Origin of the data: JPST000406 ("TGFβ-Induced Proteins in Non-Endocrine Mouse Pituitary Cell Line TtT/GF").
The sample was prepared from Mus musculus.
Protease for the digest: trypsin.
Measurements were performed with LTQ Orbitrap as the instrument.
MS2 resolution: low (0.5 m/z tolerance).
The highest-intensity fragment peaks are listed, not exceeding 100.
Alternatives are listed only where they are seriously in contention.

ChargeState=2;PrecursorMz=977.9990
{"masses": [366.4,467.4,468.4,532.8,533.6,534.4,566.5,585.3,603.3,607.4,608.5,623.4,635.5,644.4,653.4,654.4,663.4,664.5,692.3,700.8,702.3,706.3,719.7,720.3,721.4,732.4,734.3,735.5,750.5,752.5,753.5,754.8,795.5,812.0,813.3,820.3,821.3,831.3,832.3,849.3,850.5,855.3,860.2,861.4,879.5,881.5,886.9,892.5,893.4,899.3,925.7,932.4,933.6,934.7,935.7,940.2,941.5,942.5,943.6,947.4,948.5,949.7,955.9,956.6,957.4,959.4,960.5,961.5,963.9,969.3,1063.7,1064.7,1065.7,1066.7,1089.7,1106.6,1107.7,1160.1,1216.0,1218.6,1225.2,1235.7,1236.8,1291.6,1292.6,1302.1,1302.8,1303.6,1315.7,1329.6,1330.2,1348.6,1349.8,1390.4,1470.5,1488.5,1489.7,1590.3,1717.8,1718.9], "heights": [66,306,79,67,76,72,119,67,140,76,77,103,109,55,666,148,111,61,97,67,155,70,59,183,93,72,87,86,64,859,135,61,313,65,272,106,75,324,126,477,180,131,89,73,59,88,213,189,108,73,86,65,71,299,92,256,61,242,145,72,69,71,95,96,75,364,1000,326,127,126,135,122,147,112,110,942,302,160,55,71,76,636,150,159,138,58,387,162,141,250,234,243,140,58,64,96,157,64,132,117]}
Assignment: FVSC[+57.0215]LLEQPEVSVTGAGR[+6.0201], probability 99%
PTMs: carbamidomethylation on C4 and a heavy SILAC label on R18
Formula: C78[13C]6H137N23O28S
Calculated mass: 1953.9925 Da
Error: -4.6 ppm
Backbone bonds with an ion: 11 of 17
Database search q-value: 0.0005
From protein: Rab3 GTPase-activating protein catalytic subunit (Rab3gap1, Q80UJ7)
Location: 870-887
Species: Mus musculus
Residues the ladder does not order: F1-V2, S3-L5, Q8-P9, G15-A16, G17-R18
Peak identities:
y_4: 366.4
y_5: 467.4
y_5 isotope: 468.4
y_6: 566.5
b_5: 607.4
y_7: 653.4
y_7 isotope: 654.4
a_6: 692.3
b_6-18: 702.3
b_6: 720.3
b_6 isotope: 721.4
y_8: 752.5
y_8 isotope: 753.5
b_7-18: 831.3
b_7-18 isotope: 832.3
b_7: 849.3
b_7 isotope: 850.5
y_16^2+: 855.3
y_9: 881.5
a_8: 949.7
b_8-18: 959.4
b_8-17: 960.5
b_8-17 isotope: 961.5
prec-18^2+: 969.3
y_11-17: 1089.7
y_11: 1106.6
y_11 isotope: 1107.7
y_12-17: 1218.6
y_12: 1235.7
y_12 isotope: 1236.8
b_11: 1302.8
b_11 isotope: 1303.6
y_13: 1348.6
y_13 isotope: 1349.8
b_16: 1717.8
b_16 isotope: 1718.9